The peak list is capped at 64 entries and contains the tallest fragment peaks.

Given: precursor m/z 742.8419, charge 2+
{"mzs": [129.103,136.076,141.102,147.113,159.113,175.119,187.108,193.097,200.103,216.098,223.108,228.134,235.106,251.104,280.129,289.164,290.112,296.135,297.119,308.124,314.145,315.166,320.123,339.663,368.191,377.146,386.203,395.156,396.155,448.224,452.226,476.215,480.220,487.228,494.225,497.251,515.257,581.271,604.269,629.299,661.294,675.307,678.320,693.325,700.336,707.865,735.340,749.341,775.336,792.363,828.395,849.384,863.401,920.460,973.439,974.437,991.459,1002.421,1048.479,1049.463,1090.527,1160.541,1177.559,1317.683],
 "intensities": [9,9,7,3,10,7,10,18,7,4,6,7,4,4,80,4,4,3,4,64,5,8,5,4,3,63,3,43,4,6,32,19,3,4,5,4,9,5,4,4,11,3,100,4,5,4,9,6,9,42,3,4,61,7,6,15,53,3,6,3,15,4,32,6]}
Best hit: (cam)-SYSVQANPEGGRY (confidence 70%)
Precursor neutral mass: 1483.669 Da
Annotated peaks:
* 452.226 = y4
* 581.271 = y5
* 678.320 = y6
* 339.663 = y6++
* 792.363 = y7
* 863.401 = y8
* 991.459 = y9
* 1090.527 = y10
* 1177.559 = y11
* 308.124 = b2
* 395.156 = b3
* 494.225 = b4
* 693.325 = b6
* 661.294 = y6-NH3
* 775.336 = y7-NH3
* 974.437 = y9-NH3
* 487.228 = y9-H2O++
* 1160.541 = y11-NH3
* 290.112 = b2-H2O
* 377.146 = b3-H2O
* 476.215 = b4-H2O
* 604.269 = b5-H2O
* 675.307 = b6-H2O
* 280.129 = a2
* 159.113 = internal SV-CO
* 187.108 = internal SV
* 200.103 = internal QA
* 223.108 = internal YS-CO
* 228.134 = internal VQ
* 251.104 = internal YS
* 314.145 = internal QAN
* 315.166 = internal SVQ
* 386.203 = internal SVQA
* 497.251 = internal PEGGR
* 136.076 = imm. Y

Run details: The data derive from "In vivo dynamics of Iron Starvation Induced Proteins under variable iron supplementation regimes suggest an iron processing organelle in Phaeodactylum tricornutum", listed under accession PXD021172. The sample was taken from Phaeodactylum tricornutum. The sample: material: cells. The proteins underwent trypsin digestion. Acquisition instrument: Q Exactive Plus.